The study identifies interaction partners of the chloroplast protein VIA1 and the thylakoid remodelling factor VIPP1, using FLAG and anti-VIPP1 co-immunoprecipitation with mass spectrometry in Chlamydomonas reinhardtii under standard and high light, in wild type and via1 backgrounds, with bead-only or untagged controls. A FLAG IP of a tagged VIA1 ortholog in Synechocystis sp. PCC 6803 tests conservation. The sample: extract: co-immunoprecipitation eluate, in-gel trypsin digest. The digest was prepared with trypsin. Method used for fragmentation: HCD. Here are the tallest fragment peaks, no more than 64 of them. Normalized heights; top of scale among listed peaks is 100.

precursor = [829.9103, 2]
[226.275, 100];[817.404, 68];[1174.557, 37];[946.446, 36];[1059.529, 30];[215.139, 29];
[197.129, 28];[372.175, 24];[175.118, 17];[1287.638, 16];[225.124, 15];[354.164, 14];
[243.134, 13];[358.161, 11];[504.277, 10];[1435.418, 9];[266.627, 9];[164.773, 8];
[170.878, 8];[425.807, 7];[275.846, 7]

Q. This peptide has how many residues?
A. 14 amino acid residues.

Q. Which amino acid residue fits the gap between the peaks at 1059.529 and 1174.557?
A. The observed gap, 115.028, agrees with the residue mass of aspartate (D), 115.027.

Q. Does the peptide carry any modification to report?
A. No, nothing to report.

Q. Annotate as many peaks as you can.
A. 175.118: y1+ +R | 817.404: y7+ | 946.446: y8+ +E | 1059.529: y9+ +I | 1174.557: y10+ +D | 1287.638: y11+ +I | 243.134: b2+ +EI | 372.175: b3+ +E | 225.124: b2-H2O+ | 354.164: b3-H2O+ | 215.139: a2+ | 358.161: int(EID)

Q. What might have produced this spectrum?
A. EIEIDIEPSDTIER (prob. 0.99)

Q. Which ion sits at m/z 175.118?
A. The ion y1+ accounts for m/z 175.118: the last residue (R), charge 1+.

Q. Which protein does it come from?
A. Bi-ubiquitin (CHLRE_09g396400v5, A8IZZ4, Chlamydomonas reinhardtii), residues 88 to 101.

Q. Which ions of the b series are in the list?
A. b2 and b3.

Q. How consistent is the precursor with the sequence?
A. The calculated m/z equals 829.9096; accordingly, the error equals +0.8 ppm.